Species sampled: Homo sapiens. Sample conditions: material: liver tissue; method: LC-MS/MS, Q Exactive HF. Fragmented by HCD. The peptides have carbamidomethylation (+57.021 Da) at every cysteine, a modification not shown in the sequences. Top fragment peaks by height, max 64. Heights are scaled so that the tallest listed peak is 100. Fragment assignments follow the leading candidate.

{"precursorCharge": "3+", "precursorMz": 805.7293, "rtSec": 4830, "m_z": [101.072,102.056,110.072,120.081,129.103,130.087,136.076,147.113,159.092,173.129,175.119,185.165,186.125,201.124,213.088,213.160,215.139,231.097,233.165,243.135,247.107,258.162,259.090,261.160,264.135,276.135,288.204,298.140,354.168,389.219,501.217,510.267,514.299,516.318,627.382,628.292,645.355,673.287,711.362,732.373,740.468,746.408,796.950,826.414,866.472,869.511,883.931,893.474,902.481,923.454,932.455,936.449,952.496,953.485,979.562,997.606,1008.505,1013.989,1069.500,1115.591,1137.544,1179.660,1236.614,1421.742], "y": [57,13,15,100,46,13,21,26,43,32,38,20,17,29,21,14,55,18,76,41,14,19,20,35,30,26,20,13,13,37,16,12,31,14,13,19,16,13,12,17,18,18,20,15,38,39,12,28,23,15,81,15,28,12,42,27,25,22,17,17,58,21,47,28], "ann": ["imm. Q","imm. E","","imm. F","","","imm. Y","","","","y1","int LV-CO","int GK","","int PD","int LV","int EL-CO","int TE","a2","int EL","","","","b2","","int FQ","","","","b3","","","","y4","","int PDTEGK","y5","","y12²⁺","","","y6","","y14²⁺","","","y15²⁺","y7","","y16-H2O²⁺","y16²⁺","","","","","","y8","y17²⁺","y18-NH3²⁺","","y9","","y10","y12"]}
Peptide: LFQYPDTEGKVEDFTELVER
How sure: very strong
Also possible: n/a
Chemical formula: C109H163N25O37
Calculated monoisotopic mass: 2414.1642 Da
Matched intensity: 58%
Backbone bonds with an ion: 14 of 19
Order taken from the database: L1-F2, T7-E8, G9-K10, L17-E19